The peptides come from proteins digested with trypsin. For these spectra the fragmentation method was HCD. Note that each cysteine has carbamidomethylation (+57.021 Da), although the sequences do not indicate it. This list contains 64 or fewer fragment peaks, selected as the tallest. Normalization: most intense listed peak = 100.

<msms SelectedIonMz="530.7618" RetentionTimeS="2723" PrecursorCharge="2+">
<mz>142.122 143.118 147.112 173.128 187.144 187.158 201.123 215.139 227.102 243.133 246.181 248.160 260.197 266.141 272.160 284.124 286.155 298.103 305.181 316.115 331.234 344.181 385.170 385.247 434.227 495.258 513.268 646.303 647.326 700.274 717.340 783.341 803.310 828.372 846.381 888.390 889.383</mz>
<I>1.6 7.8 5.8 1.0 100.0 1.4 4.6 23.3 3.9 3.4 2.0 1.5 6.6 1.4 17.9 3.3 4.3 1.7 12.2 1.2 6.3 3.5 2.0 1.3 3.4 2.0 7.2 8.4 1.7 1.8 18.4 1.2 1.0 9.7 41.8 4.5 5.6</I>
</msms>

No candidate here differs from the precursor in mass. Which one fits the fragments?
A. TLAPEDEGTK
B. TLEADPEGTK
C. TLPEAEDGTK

B - TLEADPEGTK. Matched b and y ions: 6 for A, 10 for B and 5 for C.

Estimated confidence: 0.99
Peak annotations: 187.14 a(2), 846.38 y(8), 215.14 b(2), 717.34 y(7), 305.18 y(3), 828.37 y(8)-H2O, 646.30 y(6), 513.27 y(5)-H2O, 147.11 y(1), 227.10 int(PE), 344.18 b(3), 434.23 y(4), 243.13 int(LE), 284.12 int(ADP), 385.17 int(PEGT), 298.10 int(EAD-H2O), 248.16 y(2), 266.14 y(5)^2+, 316.12 int(EAD)